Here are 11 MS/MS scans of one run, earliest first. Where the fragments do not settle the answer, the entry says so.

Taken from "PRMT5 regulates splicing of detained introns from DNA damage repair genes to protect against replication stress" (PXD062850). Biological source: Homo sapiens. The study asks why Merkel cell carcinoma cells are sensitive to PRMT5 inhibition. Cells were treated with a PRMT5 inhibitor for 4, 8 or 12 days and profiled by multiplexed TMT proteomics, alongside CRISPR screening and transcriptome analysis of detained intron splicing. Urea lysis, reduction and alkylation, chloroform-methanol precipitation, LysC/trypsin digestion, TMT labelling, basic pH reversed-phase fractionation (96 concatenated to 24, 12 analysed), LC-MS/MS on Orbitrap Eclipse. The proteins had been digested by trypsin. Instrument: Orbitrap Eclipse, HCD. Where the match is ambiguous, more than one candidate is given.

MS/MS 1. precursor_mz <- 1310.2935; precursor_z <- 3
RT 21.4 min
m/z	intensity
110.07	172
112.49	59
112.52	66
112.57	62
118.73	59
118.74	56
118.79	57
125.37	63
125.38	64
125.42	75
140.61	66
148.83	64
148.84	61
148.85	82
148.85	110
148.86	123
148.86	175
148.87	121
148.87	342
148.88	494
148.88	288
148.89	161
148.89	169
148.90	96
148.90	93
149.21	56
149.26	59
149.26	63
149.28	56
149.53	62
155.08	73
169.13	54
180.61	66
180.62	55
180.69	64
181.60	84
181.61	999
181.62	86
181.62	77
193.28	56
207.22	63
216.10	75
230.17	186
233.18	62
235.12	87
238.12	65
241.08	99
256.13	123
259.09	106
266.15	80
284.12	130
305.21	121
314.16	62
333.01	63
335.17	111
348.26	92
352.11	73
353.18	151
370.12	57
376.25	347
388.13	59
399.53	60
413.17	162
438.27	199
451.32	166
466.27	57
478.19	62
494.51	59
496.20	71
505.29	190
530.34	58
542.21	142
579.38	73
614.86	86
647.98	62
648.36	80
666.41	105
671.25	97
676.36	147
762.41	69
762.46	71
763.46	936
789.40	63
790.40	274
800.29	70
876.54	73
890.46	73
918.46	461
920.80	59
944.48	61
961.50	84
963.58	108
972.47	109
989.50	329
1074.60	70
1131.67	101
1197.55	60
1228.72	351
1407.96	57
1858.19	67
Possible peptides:
#1 (+304.21)-AEGNNQAPGEEEEEEEEATNTHPPASLPSQK(+304.21) isolated at M+1 (90%)
Chemical formula: C151[13C]14H257N41[15N]4O65
Calculated monoisotopic mass: 3926.8539 Da
Precursor neutral mass: 3927.859 Da (M+1 peak)
Residues the ladder does not order: G3-N4, P8-H22, P24-A25
Identified fragments: 451.32 is y1 +K(+304.21), 579.38 is y2 +Q, 666.41 is y3 +S, 763.46 is y4 +P, 876.54 is y5 +L, 963.58 is y6 +S, 1131.67 is y8 +PA, 1228.72 is y9 +P, 614.86 is y9^2, 376.25 is b1 +(+304.21)-A, 505.29 is b2 +E, 676.36 is b4 +GN, 790.40 is b5 +N, 918.46 is b6 +Q, 989.50 is b7 +A, 972.47 is b7-NH3, 348.26 is a1, 648.36 is a4, 762.41 is a5, 890.46 is a6, 961.50 is a7, 238.12 is internal-PAS-H2O, 256.13 is internal-PAS, 266.15 is internal-PPA, 284.12 is internal-PGE, 353.18 is internal-PPAS, 370.12 is internal-EEE-H2O, 388.13 is internal-EEE, 413.17 is internal-PGEE, 466.27 is internal-PPASL, 542.21 is internal-PGEEE, 671.25 is internal-PGEEEE, 110.07 is Imm-H, 305.21 is tag ion

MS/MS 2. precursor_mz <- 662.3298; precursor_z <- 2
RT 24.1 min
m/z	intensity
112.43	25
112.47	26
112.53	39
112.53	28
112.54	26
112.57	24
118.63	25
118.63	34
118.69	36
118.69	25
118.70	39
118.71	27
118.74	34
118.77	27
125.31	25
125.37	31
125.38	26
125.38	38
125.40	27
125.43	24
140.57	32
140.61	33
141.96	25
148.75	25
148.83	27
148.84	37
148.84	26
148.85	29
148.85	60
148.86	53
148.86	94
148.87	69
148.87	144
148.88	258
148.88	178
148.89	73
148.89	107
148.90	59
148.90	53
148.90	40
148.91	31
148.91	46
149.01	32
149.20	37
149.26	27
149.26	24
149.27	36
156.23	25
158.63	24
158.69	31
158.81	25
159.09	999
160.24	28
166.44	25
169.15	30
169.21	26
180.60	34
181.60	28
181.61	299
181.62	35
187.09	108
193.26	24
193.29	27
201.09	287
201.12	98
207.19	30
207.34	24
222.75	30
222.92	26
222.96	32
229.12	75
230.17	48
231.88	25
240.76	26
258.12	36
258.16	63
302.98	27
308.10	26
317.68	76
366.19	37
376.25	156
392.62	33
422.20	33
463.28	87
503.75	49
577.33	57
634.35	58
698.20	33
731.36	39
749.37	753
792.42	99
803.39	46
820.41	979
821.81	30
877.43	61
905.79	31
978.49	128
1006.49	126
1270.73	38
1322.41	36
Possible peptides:
#1 (+304.21)-ASNGDAWVEA (99%)
Chemical formula: C51[13C]7H87N13[15N]2O20
Calculated monoisotopic mass: 1322.6427 Da
Precursor error: +1.7 ppm
Precursor neutral mass: 1322.645 Da
Residues the ladder does not order: V8-A10
Identified fragments: 376.25 is b1 +(+304.21)-A, 463.28 is b2 +S, 577.33 is b3 +N, 634.35 is b4 +G, 749.37 is b5 +D, 820.41 is b6 +A, 1006.49 is b7 +W, 201.09 is y2-H2O, 731.36 is b5-H2O, 803.39 is b6-NH3, 792.42 is a6, 978.49 is a7, 201.12 is internal-VE-CO, 229.12 is internal-VE, 258.12 is internal-AW, 159.09 is Imm-W

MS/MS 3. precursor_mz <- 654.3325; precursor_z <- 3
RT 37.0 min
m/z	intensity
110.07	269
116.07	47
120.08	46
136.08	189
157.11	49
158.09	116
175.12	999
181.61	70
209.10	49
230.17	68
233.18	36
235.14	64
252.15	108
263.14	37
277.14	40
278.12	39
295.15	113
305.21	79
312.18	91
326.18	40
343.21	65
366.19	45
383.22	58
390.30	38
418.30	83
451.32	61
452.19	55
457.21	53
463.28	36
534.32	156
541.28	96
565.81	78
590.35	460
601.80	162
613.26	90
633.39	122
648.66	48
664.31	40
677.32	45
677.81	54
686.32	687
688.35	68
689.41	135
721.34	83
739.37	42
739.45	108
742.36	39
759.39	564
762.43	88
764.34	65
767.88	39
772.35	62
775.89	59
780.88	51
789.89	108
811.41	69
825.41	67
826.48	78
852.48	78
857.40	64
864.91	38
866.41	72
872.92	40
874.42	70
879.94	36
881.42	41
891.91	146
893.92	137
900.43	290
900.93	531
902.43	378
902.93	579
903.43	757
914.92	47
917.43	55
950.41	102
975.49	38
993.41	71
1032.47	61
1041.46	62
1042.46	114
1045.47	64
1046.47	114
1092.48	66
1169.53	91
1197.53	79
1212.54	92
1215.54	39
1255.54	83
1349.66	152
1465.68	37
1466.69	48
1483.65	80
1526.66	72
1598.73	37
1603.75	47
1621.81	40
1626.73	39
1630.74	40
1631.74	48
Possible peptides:
#1 (+304.21)-LGDVYVNDAFGTAHR plus a sodium ion in place of a proton (+21.982 Da), site not determined (90%)
Precursor neutral mass: 1959.976 Da
Identified fragments: 175.12 is y1 +R, 312.18 is y2 +H, 383.22 is y3 +A, 541.28 is y5 +GT, 688.35 is y6 +F, 759.39 is y7 +A, 686.32 is y12^2, 772.35 is y14^2 +GD, 418.30 is b1 +(+304.21)-L, 590.35 is b3 +GD, 689.41 is b4 +V, 852.48 is b5 +Y, 157.11 is y1-H2O, 158.09 is y1-NH3, 295.15 is y2-NH3, 366.19 is y3-NH3, 742.36 is y7-NH3, 993.41 is y9-NH3, 1092.48 is y10-NH3, 1255.54 is y11-NH3, 677.32 is y12-H2O^2, 677.81 is y12-NH3^2, 1526.66 is y14-NH3, 390.30 is a1, 648.66 is precursor-NH3^3, 209.10 is internal-AH, 235.14 is internal-VY-CO, 263.14 is internal-VY, 110.07 is Imm-H, 120.08 is Imm-F, 136.08 is Imm-Y, 305.21 is tag ion

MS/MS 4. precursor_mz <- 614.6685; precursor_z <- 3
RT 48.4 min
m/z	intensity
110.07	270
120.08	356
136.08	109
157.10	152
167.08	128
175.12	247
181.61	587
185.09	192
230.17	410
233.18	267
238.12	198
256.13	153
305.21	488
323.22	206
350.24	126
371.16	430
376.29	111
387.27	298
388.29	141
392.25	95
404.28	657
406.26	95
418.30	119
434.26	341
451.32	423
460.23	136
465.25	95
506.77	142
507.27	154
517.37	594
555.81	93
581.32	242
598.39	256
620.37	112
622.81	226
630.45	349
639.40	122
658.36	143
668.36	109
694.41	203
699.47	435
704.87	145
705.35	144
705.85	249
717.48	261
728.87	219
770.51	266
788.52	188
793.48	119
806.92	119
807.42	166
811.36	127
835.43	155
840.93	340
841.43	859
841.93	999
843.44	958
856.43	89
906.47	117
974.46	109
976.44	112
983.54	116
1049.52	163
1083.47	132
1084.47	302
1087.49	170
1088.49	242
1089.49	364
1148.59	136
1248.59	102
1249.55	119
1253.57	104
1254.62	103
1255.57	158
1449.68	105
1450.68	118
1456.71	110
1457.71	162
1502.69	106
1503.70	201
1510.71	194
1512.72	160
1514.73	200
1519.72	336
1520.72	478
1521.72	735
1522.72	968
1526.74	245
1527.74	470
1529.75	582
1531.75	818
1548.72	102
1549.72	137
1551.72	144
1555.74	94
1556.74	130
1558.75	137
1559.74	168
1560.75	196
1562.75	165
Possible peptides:
#1 (+304.21)-EFLVAGGEDFK(+304.21) + a sodium ion in place of a proton (+21.982 Da) (site open) (40%)
Precursor neutral mass: 1840.984 Da
Identified fragments: 451.32 is y1 +K(+304.21), 598.39 is y2 +F, 1049.52 is y7, 1148.59 is y8 +V, 704.87 is y10^2 +FL, 434.26 is b1 +(+304.21)-E, 581.32 is b2 +F, 694.41 is b3 +L, 793.48 is b4 +V, 406.26 is a1, 120.08 is Imm-F, 305.21 is tag ion

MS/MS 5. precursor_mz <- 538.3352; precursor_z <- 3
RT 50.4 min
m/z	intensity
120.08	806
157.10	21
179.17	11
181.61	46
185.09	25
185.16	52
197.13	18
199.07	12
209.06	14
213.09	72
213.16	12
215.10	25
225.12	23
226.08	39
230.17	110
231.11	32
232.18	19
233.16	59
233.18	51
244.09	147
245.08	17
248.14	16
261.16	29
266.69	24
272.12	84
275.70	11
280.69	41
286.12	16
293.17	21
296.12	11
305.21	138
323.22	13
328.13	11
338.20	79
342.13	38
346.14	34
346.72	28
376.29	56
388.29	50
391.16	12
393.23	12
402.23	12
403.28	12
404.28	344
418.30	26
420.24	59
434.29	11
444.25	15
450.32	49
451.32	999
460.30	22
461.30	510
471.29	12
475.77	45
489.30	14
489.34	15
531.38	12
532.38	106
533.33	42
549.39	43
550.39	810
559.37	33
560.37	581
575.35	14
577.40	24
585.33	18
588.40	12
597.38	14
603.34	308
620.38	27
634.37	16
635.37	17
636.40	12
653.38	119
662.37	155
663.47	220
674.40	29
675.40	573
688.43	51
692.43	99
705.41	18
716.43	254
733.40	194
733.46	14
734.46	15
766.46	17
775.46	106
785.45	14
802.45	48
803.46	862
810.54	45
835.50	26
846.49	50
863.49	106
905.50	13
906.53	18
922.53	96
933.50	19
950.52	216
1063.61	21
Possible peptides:
#1 (+304.21)-VGVDQFLVK(+304.21) (99%)
Chemical formula: C63[13C]14H127N13[15N]4O19
Calculated monoisotopic mass: 1611.9845 Da
Precursor error: -0.5 ppm
Precursor neutral mass: 1611.984 Da
Residues the ladder does not order: none
Identified fragments: 451.32 is y1 +K(+304.21), 550.39 is y2 +V, 275.70 is y2^2, 663.47 is y3 +L, 810.54 is y4 +F, 404.28 is b1 +(+304.21)-V, 461.30 is b2 +G, 560.37 is b3 +V, 675.40 is b4 +D, 803.46 is b5 +Q, 950.52 is b6 +F, 1063.61 is b7 +L, 434.29 is y1-NH3, 785.45 is b5-H2O, 933.50 is b6-NH3, 376.29 is a1, 532.38 is a3, 775.46 is a5, 922.53 is a6, 157.10 is internal-GV, 185.16 is internal-LV-CO, 213.16 is internal-LV, 215.10 is internal-VD, 233.16 is internal-FL-CO, 244.09 is internal-DQ, 261.16 is internal-FL, 272.12 is internal-GVD, 391.16 is internal-DQF, 120.08 is Imm-F, 305.21 is tag ion

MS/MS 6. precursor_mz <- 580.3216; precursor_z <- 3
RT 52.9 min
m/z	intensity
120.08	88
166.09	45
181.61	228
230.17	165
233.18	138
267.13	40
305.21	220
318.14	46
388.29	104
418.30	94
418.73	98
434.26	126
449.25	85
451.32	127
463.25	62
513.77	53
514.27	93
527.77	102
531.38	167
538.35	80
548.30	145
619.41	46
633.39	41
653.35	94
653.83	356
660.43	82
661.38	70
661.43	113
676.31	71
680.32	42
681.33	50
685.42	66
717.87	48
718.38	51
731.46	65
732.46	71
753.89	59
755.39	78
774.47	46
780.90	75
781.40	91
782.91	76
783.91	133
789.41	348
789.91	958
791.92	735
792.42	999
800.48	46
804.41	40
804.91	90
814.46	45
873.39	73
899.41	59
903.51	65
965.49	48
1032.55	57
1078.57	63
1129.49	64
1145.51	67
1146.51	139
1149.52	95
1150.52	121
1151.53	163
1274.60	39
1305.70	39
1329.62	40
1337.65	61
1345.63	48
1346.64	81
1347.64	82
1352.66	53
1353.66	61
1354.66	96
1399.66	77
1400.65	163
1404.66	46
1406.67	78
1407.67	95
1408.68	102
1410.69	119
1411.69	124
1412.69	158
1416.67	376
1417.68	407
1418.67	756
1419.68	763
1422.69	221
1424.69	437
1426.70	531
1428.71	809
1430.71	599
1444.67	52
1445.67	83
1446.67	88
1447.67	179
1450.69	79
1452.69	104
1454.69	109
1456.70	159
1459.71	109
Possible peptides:
#1 (+304.21)-ENILEEFSK(+304.21) + a sodium ion in place of a proton (+21.982 Da) (site open) (40%)
Precursor neutral mass: 1737.943 Da
Identified fragments: 451.32 is y1 +K(+304.21), 538.35 is y2 +S, 685.42 is y3 +F, 418.73 is y4^2 +E(+21.98), 965.49 is y5 +E, 1078.57 is y6 +L, 1305.70 is y8 +NI, 653.35 is y8^2, 434.26 is b1 +(+304.21)-E, 548.30 is b2 +N, 661.38 is b3 +I, 774.47 is b4 +L, 903.51 is b5 +E, 633.39 is a3, 120.08 is Imm-F, 305.21 is tag ion

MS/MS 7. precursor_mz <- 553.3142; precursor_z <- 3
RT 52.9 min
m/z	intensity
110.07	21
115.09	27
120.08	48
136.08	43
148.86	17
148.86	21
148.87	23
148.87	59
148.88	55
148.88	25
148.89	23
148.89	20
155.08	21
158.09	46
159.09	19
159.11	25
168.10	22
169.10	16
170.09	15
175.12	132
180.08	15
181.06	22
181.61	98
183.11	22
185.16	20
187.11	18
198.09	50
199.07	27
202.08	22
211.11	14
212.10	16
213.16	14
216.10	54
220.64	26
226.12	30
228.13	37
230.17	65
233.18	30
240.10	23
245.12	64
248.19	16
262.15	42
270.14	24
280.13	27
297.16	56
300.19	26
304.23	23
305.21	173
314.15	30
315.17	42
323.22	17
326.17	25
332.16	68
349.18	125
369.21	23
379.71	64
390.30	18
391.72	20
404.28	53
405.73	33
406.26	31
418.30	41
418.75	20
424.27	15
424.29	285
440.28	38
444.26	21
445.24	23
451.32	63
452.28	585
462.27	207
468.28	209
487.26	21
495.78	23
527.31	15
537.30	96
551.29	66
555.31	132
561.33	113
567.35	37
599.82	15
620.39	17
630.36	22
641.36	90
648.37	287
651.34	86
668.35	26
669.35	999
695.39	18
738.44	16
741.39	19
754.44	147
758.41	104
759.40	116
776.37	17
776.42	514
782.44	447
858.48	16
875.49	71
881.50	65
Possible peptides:
#1 (+304.21)-YSNLVQSVLSSR isolated at M+1 (99%)
Chemical formula: C66[13C]7H122N18[15N]2O23
Calculated monoisotopic mass: 1655.9167 Da
Precursor neutral mass: 1656.921 Da (M+1 peak)
Residues the ladder does not order: none
Identified fragments: 175.12 is y1 +R, 262.15 is y2 +S, 349.18 is y3 +S, 462.27 is y4 +L, 561.33 is y5 +V, 648.37 is y6 +S, 776.42 is y7 +Q, 875.49 is y8 +V, 468.28 is b1 +(+304.21)-Y, 555.31 is b2 +S, 669.35 is b3 +N, 782.44 is b4 +L, 881.50 is b5 +V, 158.09 is y1-NH3, 245.12 is y2-NH3, 332.16 is y3-NH3, 444.26 is y4-H2O, 445.24 is y4-NH3, 630.36 is y6-H2O, 758.41 is y7-H2O, 759.40 is y7-NH3, 379.71 is y7-H2O^2, 537.30 is b2-H2O, 651.34 is b3-H2O, 440.28 is a1, 527.31 is a2, 641.36 is a3, 754.44 is a4, 159.11 is internal-SV-CO, 169.10 is internal-SV-H2O, 185.16 is internal-LV-CO, 187.11 is internal-SV, 198.09 is internal-QS-H2O, 202.08 is internal-SN, 213.16 is internal-LV, 216.10 is internal-QS, 228.13 is internal-NL, 297.16 is internal-SNL-H2O, 300.19 is internal-SVL, 315.17 is internal-SNL, 136.08 is Imm-Y, 305.21 is tag ion

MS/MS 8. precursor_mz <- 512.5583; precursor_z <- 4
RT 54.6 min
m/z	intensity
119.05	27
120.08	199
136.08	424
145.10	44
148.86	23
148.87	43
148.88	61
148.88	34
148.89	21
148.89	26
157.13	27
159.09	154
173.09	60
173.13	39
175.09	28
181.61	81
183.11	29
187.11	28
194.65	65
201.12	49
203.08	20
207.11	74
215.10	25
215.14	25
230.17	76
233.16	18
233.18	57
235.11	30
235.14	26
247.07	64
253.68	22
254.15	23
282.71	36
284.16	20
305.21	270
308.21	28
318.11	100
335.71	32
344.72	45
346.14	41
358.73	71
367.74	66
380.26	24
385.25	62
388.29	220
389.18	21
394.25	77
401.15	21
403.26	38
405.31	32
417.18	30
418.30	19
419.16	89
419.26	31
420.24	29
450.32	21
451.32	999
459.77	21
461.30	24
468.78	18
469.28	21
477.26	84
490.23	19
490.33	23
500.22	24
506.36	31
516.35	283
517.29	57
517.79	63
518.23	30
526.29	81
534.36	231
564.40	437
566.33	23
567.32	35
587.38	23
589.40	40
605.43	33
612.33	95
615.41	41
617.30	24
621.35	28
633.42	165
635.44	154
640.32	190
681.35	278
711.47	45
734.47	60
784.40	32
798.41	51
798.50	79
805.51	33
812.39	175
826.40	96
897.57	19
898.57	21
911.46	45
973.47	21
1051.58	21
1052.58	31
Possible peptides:
#1 K(+304.21)TVTAMDVVYALK(+304.21) (95%)
Chemical formula: C81[13C]14H161N17[15N]4O25S
Calculated monoisotopic mass: 2046.2044 Da
Precursor error: -0.2 ppm
Precursor neutral mass: 2046.204 Da
Residues the ladder does not order: K1-T2
Identified fragments: 451.32 is y1 +K(+304.21), 564.40 is y2 +L, 282.71 is y2^2, 635.44 is y3 +A, 798.50 is y4 +Y, 897.57 is y5 +V, 534.36 is b2 +K(+304.21)T, 633.42 is b3 +V, 734.47 is b4 +T, 367.74 is b4^2, 805.51 is b5 +A, 403.26 is b5^2, 468.78 is b6^2 +M, 1051.58 is b7 +D, 526.29 is b7^2, 516.35 is b2-H2O, 615.41 is b3-H2O, 308.21 is b3-H2O^2, 358.73 is b4-H2O^2, 394.25 is b5-H2O^2, 459.77 is b6-H2O^2, 517.29 is b7-H2O^2, 405.31 is a1, 506.36 is a2, 605.43 is a3, 145.10 is internal-TA-CO, 173.09 is internal-TA, 173.13 is internal-TV-CO, 175.09 is internal-AM-CO, 183.11 is internal-TV-H2O, 187.11 is internal-DV-CO, 201.12 is internal-TV, 203.08 is internal-AM, 207.11 is internal-YA-CO, 215.10 is internal-DV, 235.11 is internal-YA, 247.07 is internal-MD, 318.11 is internal-AMD, 346.14 is internal-MDV, 417.18 is internal-AMDV, 419.16 is internal-TAMD, 136.08 is Imm-Y, 305.21 is tag ion, 469.28 is b6^2 13C, 517.79 is b7-H2O^2 13C, 898.57 is y5 13C

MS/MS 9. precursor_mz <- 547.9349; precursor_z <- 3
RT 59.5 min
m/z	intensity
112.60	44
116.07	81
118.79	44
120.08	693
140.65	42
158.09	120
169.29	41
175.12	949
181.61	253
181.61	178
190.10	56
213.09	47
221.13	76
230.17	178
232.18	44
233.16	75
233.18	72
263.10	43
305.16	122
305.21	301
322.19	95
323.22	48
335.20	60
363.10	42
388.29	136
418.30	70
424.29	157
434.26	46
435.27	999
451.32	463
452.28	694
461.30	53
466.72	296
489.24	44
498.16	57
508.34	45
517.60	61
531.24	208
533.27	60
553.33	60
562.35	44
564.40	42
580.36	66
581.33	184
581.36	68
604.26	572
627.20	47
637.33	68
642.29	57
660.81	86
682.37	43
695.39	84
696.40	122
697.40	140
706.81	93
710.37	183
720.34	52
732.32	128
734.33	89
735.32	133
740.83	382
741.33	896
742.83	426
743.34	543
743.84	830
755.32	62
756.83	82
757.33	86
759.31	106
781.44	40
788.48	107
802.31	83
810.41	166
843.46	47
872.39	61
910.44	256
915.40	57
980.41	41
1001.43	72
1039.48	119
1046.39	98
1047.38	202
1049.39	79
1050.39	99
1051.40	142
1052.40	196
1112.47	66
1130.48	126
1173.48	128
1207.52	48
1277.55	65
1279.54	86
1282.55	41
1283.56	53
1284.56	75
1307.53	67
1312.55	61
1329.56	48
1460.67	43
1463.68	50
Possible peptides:
#1 (+304.21)-FEELC(+57.02)SDLFR with a sodium ion in place of a proton (+21.982 Da); the site is not settled (90%)
Precursor neutral mass: 1640.783 Da
Identified fragments: 175.12 is y1 +R, 322.19 is y2 +F, 435.27 is y3 +L, 466.72 is y7^2, 531.24 is y8^2 +E, 452.28 is b1 +(+304.21)-F, 581.33 is b2 +E, 710.37 is b3 +E, 1207.52 is b7, 158.09 is y1-NH3, 305.16 is y2-NH3, 642.29 is y5-NH3, 802.31 is y6-NH3, 915.40 is y7-NH3, 1173.48 is y9-NH3, 424.29 is a1, 553.33 is a2, 682.37 is a3, 498.16 is internal-LC(+57.02)SD(+21.98), 120.08 is Imm-F, 305.21 is tag ion

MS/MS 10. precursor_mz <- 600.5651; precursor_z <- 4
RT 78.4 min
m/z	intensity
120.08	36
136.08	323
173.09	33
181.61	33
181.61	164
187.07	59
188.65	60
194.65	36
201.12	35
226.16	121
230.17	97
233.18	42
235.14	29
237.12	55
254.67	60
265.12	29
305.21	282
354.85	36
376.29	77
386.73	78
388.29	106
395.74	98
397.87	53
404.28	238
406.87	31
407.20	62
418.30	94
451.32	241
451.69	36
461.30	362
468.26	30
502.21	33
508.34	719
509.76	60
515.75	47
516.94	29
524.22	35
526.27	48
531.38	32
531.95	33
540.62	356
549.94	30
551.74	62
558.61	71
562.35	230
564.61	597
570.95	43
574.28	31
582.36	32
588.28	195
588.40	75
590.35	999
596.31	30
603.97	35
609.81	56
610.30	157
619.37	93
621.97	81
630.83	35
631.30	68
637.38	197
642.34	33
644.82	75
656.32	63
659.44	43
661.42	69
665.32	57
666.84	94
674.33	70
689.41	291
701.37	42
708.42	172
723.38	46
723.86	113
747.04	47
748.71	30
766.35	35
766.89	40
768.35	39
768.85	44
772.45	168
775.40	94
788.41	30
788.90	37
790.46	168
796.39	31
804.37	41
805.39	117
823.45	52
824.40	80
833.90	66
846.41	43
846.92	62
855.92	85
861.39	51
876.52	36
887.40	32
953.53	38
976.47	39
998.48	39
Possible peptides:
#1 (+304.21)-VGEVTYVELLMDAEGK(+304.21) and a calcium ion in place of two protons (+37.947 Da), position not fixed by the fragments (90%)
Precursor neutral mass: 2398.231 Da
Identified fragments: 451.32 is y1 +K(+304.21), 226.16 is y1^2, 508.34 is y2 +G, 254.67 is y2^2, 637.38 is y3 +E, 708.42 is y4 +A, 823.45 is y5 +D, 674.33 is y9^2, 723.86 is y10^2 +V, 805.39 is y11^2 +Y, 855.92 is y12^2 +T, 998.48 is y15^2 +GEV, 404.28 is b1 +(+304.21)-V, 461.30 is b2 +G, 590.35 is b3 +E, 689.41 is b4 +V, 790.46 is b5 +T, 953.53 is b6 +Y, 619.37 is y3-H2O, 665.32 is y9-H2O^2, 796.39 is y11-H2O^2, 846.92 is y12-H2O^2, 772.45 is b5-H2O, 376.29 is a1, 562.35 is a3, 661.42 is a4, 596.31 is precursor-NH3^4, 187.07 is internal-GE, 201.12 is internal-VT, 237.12 is internal-TY-CO, 265.12 is internal-TY, 136.08 is Imm-Y, 305.21 is tag ion

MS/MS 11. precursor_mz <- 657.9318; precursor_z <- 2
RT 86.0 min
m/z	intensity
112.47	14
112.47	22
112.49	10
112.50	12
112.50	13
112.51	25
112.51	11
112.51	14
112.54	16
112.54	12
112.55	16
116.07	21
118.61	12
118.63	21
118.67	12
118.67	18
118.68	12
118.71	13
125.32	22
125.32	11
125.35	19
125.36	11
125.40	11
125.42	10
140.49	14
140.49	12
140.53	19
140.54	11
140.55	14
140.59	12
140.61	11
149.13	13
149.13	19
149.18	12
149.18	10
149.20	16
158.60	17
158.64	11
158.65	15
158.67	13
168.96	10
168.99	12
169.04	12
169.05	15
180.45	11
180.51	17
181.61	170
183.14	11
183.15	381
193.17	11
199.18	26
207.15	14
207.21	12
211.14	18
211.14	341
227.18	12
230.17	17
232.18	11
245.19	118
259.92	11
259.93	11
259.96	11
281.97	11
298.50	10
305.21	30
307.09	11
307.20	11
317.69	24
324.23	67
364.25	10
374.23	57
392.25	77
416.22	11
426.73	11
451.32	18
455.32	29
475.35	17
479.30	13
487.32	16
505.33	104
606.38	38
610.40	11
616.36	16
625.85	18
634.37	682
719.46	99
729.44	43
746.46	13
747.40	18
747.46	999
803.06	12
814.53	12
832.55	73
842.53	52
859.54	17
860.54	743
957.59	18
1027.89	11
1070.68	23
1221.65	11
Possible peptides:
#1 (+304.21)-SLELLPIIL (99%)
Chemical formula: C57[13C]7H112N10[15N]2O16
Calculated monoisotopic mass: 1313.8495 Da
Precursor error: -0.3 ppm
Precursor neutral mass: 1313.849 Da
Residues the ladder does not order: none
Identified fragments: 245.19 is y2 +IL, 455.32 is y4 +PI, 392.25 is b1 +(+304.21)-S, 505.33 is b2 +L, 634.37 is b3 +E, 747.46 is b4 +L, 860.54 is b5 +L, 957.59 is b6 +P, 1070.68 is b7 +I, 227.18 is y2-H2O, 487.32 is b2-H2O, 616.36 is b3-H2O, 729.44 is b4-H2O, 842.53 is b5-H2O, 364.25 is a1, 606.38 is a3, 719.46 is a4, 832.55 is a5, 183.15 is internal-LP-CO, 211.14 is internal-LP, 324.23 is internal-LLP, 305.21 is tag ion